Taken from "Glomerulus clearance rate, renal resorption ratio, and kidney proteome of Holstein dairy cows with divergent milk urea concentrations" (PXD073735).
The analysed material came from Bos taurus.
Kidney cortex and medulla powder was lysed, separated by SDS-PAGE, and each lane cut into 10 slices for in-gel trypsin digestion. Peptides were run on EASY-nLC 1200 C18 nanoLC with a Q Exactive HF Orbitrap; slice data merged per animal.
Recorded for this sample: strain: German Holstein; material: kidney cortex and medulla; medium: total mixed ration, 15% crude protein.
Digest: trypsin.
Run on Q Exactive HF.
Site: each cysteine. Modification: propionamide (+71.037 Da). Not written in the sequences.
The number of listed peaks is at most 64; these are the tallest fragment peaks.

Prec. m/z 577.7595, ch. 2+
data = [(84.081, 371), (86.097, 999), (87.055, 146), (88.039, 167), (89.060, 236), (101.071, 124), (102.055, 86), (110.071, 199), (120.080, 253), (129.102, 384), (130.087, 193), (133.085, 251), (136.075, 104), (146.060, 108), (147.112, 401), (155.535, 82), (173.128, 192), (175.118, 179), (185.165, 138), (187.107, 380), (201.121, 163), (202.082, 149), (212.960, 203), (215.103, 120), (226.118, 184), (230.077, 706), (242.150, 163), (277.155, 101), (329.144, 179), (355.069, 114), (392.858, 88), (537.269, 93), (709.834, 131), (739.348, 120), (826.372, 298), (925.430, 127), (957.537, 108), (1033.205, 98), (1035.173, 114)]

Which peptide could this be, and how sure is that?
#1 NDVSW(+15.99)NFEK 90%

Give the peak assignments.
mz,ion
230.077,b(2)
147.112,y(1)
129.102,y(1)-18
84.081,imm. K-17
826.372,y(6)
120.080,imm. F
130.087,y(1)-17
329.144,b(3)
88.039,imm. D
202.082,a(2)
87.055,a(1)
925.430,y(7)
739.348,y(5)
537.269,y(4)
102.055,imm. E

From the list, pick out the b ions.
b2 and b3.

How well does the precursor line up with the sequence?
The deviation from the calculated m/z of 577.7593 is +0.4 ppm.